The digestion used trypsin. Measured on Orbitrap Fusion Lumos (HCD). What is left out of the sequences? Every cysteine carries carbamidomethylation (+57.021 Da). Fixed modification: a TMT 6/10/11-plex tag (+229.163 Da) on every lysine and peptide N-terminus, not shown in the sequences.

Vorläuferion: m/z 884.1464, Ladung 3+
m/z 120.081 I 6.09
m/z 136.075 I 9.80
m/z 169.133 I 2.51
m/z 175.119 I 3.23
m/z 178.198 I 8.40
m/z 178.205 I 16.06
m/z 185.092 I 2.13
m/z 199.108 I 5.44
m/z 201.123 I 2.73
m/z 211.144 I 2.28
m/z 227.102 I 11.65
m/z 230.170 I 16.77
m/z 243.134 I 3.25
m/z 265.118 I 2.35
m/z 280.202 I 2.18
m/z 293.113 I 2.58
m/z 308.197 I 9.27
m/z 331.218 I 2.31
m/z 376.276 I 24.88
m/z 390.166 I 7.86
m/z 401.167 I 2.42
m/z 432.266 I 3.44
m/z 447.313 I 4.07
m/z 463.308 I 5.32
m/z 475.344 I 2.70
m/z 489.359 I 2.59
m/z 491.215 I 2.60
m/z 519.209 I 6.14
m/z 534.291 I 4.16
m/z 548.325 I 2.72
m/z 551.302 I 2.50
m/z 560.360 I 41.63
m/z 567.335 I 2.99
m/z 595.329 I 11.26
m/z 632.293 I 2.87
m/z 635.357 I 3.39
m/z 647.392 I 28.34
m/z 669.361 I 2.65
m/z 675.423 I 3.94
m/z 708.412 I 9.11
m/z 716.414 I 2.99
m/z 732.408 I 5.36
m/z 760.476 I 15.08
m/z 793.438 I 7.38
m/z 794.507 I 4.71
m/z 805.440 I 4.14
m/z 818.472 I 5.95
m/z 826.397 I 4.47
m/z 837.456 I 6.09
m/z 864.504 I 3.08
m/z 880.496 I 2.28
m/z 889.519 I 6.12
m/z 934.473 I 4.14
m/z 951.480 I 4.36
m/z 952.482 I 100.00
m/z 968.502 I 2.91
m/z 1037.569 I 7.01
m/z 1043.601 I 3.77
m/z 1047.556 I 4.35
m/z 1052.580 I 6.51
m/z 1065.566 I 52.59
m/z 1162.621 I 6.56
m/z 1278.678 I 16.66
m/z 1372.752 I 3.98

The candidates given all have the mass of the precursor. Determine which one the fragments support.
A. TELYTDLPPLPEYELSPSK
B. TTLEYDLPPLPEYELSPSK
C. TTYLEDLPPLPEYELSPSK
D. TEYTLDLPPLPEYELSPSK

C, which is TTYLEDLPPLPEYELSPSK. Number of matched b and y ions: 15 for A, 16 for B, 18 for C and 15 for D.

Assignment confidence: very high
Explained peaks: 376.28: y1+ +K, 463.31: y2+ +S, 560.36: y3+ +P, 647.39: y4+ +S, 760.48: y5+ +L, 889.52: y6+ +E, 1052.58: y7+ +Y, 1278.68: y9+ +PE, 793.44: y12++ +PPL, 331.22: b1+ +T, 432.27: b2+ +T, 595.33: b3+ +Y, 708.41: b4+ +L, 837.46: b5+ +E, 952.48: b6+ +D, 1065.57: b7+ +L, 1162.62: b8+ +P, 1372.75: b10+ +PL, 934.47: b6-H2O+, 1047.56: b7-H2O+, 567.34: a3+, 1037.57: a7+, 185.09: int(SP), 199.11: int(PE-CO), 201.12: int(LS), 211.14: int(LP), 227.10: int(PE), 243.13: int(LE), 265.12: int(TY), 293.11: int(EY), 308.20: int(LPP), 390.17: int(PEY), 519.21: int(PEYE), 534.29: int(PPLPE), 632.29: int(PEYEL), 136.08: Y immonium, 230.17: intact tag